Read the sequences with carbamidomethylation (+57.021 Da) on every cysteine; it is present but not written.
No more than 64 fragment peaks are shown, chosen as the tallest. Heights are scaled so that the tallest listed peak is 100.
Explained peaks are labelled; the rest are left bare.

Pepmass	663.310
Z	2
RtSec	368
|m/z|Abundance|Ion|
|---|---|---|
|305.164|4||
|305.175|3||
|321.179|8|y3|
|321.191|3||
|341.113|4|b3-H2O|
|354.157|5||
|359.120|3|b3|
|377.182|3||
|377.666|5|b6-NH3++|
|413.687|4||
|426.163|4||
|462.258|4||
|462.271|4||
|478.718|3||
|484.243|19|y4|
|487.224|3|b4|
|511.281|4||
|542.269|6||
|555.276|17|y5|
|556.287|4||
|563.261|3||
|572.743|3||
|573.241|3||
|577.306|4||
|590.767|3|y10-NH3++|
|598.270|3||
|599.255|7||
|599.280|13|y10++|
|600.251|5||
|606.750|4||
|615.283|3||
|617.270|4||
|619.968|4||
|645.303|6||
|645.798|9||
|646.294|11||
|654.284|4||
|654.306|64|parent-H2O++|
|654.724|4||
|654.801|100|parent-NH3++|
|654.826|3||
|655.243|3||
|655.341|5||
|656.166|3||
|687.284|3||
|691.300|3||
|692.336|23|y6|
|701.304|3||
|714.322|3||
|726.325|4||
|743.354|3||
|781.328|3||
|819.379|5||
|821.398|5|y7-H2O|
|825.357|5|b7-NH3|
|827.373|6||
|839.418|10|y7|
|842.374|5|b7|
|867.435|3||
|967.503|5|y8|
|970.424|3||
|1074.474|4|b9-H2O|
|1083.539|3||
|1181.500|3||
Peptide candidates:
  QDDKFHAYSSK	firm
Modified residues: none
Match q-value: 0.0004
Measured neutral mass: 1324.605 Da

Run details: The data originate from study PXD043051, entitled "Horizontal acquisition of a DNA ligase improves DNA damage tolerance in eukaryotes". The sample was prepared from Adineta vaga. Bdelloid rotifer Adineta vaga was exposed to X-ray radiation and its soluble proteome was compared with non-irradiated animals at several times after irradiation. The aim was to find proteins induced by ionizing radiation, such as a horizontally acquired DNA ligase. Cleavage enzyme: trypsin. The measurements were made on timsTOF Pro.